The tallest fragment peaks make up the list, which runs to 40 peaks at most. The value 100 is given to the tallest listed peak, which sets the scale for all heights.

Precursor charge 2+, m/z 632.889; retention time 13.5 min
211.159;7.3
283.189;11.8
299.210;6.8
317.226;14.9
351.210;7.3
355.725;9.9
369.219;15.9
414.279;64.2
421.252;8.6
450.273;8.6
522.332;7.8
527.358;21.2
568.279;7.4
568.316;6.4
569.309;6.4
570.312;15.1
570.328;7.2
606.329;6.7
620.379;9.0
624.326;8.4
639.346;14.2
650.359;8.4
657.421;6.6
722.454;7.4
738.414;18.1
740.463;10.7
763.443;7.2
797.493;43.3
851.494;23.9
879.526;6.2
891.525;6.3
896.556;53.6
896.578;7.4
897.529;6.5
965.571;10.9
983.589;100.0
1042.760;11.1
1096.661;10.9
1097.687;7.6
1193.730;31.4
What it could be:
#1 APLSVGNVLPIGK (99%)
Modified residues: none; Calculated mass: 1263.7551 Da; Bonds covered: 9 of 12; Observed mass: 1263.763 Da
Assigned peaks:
y3-H2O 299.21
b4-H2O 351.21
b4 369.22
y4 414.28
b5-H2O 450.27
y5 527.36
b7 639.35
b8 738.41
y7 740.46
y8 797.49
b9 851.49
y9-NH3 879.53
y9 896.56
y10-H2O 965.57
y10 983.59
y11 1096.66
y12 1193.73

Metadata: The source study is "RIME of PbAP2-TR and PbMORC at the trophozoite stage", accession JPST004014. Species sampled: Plasmodium berghei. Recorded for this sample: material: parasites from infected mouse whole blood; time: 12 h post infection (trophozoite stage); extract: anti-GFP chromatin immunoprecipitation (RIME). The peptides result from digestion with trypsin.